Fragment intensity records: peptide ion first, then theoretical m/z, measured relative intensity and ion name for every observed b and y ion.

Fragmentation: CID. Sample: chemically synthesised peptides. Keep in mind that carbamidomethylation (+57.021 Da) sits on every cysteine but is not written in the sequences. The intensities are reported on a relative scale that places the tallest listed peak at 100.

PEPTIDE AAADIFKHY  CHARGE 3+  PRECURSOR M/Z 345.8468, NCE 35
1. 143.081, 11 = b2
2. 182.081, 2 = y1
3. 214.119, 1 = b3
4. 224.121, 1 = y3++
5. 297.655, 1 = y4++
6. 319.140, 1 = y2
7. 329.146, 2 = b4
8. 354.197, 5 = y5++
9. 411.711, 2 = y6++
10. 427.730, 1 = b8++
11. 442.230, 1 = b5
12. 447.229, 100 = y7++
13. 447.235, 100 = y3
14. 482.748, 45 = y8++
15. 589.298, 1 = b6
16. 594.303, 1 = y4
17. 707.388, 1 = y5
18. 717.393, 1 = b7
19. 822.414, 1 = y6

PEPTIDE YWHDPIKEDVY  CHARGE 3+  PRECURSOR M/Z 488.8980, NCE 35
1. 182.081, 26 = y1
2. 244.108, 1 = b3++
3. 281.150, 1 = y2
4. 301.622, 16 = b4++
5. 327.161, 1 = y5++
6. 350.148, 1 = b5++
7. 350.150, 1 = b2
8. 396.177, 8 = y3
9. 406.690, 4 = b6++
10. 432.229, 35 = y7++
11. 525.219, 1 = y4
12. 535.259, 1 = b8++
13. 558.272, 1 = y9++
14. 592.772, 9 = b9++
15. 602.236, 8 = b4
16. 642.306, 100 = b10++
17. 651.312, 3 = y10++
18. 653.314, 3 = y5
19. 699.289, 1 = b5
20. 766.398, 1 = y6
21. 812.373, 4 = b6
22. 863.451, 5 = y7
23. 940.468, 1 = b7
24. 978.478, 1 = y8
25. 1184.537, 1 = b9

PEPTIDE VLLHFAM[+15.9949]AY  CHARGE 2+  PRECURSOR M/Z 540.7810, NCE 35
1. 182.081, 40 = y1
2. 213.160, 8 = b2
3. 253.118, 45 = y2
4. 305.689, 1 = b5++
5. 326.244, 2 = b3
6. 341.208, 1 = b6++
7. 378.163, 1 = y6++
8. 400.154, 15 = y3
9. 414.725, 26 = b7++
10. 434.705, 1 = y7++
11. 450.244, 96 = b8++
12. 463.303, 9 = b4
13. 471.191, 4 = y4
14. 491.247, 3 = y8++
15. 610.371, 6 = b5
16. 618.259, 8 = y5
17. 681.408, 20 = b6
18. 755.318, 6 = y6
19. 828.444, 96 = b7
20. 868.402, 27 = y7
21. 899.481, 100 = b8
22. 981.486, 2 = y8

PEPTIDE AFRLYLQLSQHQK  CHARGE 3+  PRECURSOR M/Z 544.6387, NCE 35
1. 188.111, 1 = b3++
2. 219.113, 1 = b2
3. 275.171, 10 = y2
4. 314.164, 9 = y5++
5. 326.184, 4 = b5++
6. 370.706, 16 = y6++
7. 375.214, 5 = b3
8. 382.726, 16 = b6++
9. 412.230, 17 = y3
10. 434.735, 6 = y7++
11. 446.756, 34 = b7++
12. 488.298, 7 = b4
13. 491.277, 7 = y8++
14. 503.298, 20 = b8++
15. 540.289, 2 = y4
16. 572.809, 2 = y9++
17. 627.321, 100 = y5
18. 629.351, 5 = y10++
19. 651.361, 31 = b5
20. 679.372, 40 = b11++
21. 707.402, 9 = y11++
22. 740.405, 66 = y6
23. 743.402, 36 = b12++
24. 764.445, 37 = b6
25. 780.936, 2 = y12++
26. 868.464, 14 = y7
27. 892.504, 44 = b7
28. 981.548, 1 = y8
29. 1005.588, 5 = b8
30. 1092.620, 2 = b9
31. 1220.679, 6 = b10
32. 1357.738, 1 = b11

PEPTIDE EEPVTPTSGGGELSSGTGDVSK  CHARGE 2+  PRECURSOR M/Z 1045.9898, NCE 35
1. 333.213, 1 = y3
2. 356.145, 1 = b3
3. 448.240, 1 = y4
4. 455.214, 1 = b4
5. 505.262, 1 = y5
6. 540.264, 1 = y11++
7. 556.261, 7 = b5
8. 597.286, 1 = y13++
9. 606.309, 1 = y6
10. 653.314, 1 = b6
11. 663.331, 4 = y7
12. 669.313, 1 = y15++
13. 750.363, 6 = y8
14. 754.362, 1 = b7
15. 768.363, 12 = y17++
16. 818.887, 21 = y18++
17. 837.395, 7 = y9
18. 841.394, 2 = b8
19. 868.421, 1 = y19++
20. 898.415, 2 = b9
21. 916.947, 100 = y20++
22. 950.479, 6 = y10
23. 955.437, 1 = b10
24. 981.469, 2 = y21++
25. 1012.458, 1 = b11
26. 1079.521, 1 = y11
27. 1136.543, 2 = y12
28. 1141.501, 2 = b12
29. 1193.564, 3 = y13
30. 1250.586, 8 = y14
31. 1254.585, 3 = b13
32. 1337.618, 4 = y15
33. 1341.617, 2 = b14
34. 1428.649, 1 = b15
35. 1438.666, 2 = y16
36. 1485.670, 1 = b16
37. 1535.718, 61 = y17
38. 1586.718, 1 = b17
39. 1636.766, 14 = y18
40. 1643.740, 1 = b18
41. 1735.834, 1 = y19
42. 1758.766, 2 = b19
43. 1832.887, 1 = y20
44. 1857.835, 2 = b20

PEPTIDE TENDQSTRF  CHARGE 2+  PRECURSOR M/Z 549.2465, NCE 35
1. 166.086, 3 = y1
2. 231.098, 39 = b2
3. 319.666, 1 = y5++
4. 322.187, 15 = y2
5. 345.140, 5 = b3
6. 377.180, 1 = y6++
7. 423.235, 18 = y3
8. 434.201, 15 = y7++
9. 460.167, 17 = b4
10. 466.707, 41 = b8++
11. 498.723, 4 = y8++
12. 510.267, 48 = y4
13. 588.226, 9 = b5
14. 638.326, 24 = y5
15. 675.258, 4 = b6
16. 753.353, 24 = y6
17. 776.306, 3 = b7
18. 867.396, 100 = y7
19. 932.407, 7 = b8
20. 996.438, 1 = y8

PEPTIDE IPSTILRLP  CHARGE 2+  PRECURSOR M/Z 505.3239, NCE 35
1. 211.144, 34 = b2
2. 229.155, 7 = y2
3. 298.176, 1 = b3
4. 306.216, 1 = y5++
5. 385.256, 9 = y3
6. 391.250, 27 = b7++
7. 399.224, 2 = b4
8. 400.255, 4 = y7++
9. 447.792, 34 = b8++
10. 448.782, 100 = y8++
11. 498.340, 41 = y4
12. 512.308, 2 = b5
13. 611.424, 13 = y5
14. 712.472, 16 = y6
15. 781.493, 7 = b7
16. 799.504, 29 = y7
17. 894.577, 13 = b8
18. 896.556, 10 = y8

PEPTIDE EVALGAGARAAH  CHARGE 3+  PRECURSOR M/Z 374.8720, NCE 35
1. 156.077, 3 = y1
2. 227.114, 1 = y2
3. 227.630, 1 = y4++
4. 229.118, 1 = b2
5. 263.148, 1 = y5++
6. 291.659, 7 = y6++
7. 298.151, 1 = y3
8. 300.155, 2 = b3
9. 327.178, 6 = y7++
10. 355.688, 100 = y8++
11. 412.230, 6 = y9++
12. 447.749, 16 = y10++
13. 448.751, 7 = b10++
14. 454.252, 1 = y4
15. 470.261, 1 = b5
16. 497.283, 39 = y11++
17. 525.289, 1 = y5
18. 541.298, 1 = b6
19. 582.311, 1 = y6
20. 598.320, 1 = b7
21. 653.348, 1 = y7
22. 669.357, 1 = b8
23. 710.369, 1 = y8
24. 823.453, 1 = y9

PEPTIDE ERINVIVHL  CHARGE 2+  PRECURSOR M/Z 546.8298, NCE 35
1. 241.160, 1 = y4++
2. 269.161, 32 = y2
3. 286.151, 1 = b2
4. 306.677, 1 = b5++
5. 363.219, 3 = b6++
6. 368.229, 10 = y3
7. 399.235, 1 = b3
8. 404.258, 1 = y7++
9. 412.753, 3 = b7++
10. 481.283, 100 = b8++
11. 481.313, 100 = y4
12. 482.309, 23 = y8++
13. 513.278, 1 = b4
14. 580.382, 1 = y5
15. 612.346, 7 = b5
16. 694.425, 1 = y6
17. 725.430, 24 = b6
18. 807.509, 4 = y7
19. 824.499, 92 = b7
20. 961.558, 1 = b8
21. 963.610, 1 = y8